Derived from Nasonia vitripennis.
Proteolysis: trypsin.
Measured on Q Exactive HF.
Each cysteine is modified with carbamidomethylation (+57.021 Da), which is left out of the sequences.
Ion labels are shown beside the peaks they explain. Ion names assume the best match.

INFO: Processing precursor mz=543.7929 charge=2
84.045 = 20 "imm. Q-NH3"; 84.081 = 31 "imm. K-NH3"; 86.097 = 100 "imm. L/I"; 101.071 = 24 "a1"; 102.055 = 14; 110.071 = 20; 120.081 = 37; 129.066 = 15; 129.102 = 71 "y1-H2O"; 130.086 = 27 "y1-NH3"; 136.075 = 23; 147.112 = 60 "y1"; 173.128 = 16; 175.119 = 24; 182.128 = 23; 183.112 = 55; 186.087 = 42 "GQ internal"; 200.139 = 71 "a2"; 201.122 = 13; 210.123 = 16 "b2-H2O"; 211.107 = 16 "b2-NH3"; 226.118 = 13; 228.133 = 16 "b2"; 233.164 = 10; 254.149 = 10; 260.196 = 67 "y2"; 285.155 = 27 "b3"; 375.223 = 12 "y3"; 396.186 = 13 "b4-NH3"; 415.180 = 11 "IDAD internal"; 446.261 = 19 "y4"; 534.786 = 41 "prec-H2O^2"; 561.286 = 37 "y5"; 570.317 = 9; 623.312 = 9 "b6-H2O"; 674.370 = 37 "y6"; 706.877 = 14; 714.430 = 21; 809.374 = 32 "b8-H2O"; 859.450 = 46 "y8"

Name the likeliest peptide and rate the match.
QVGQIDADLK, 99%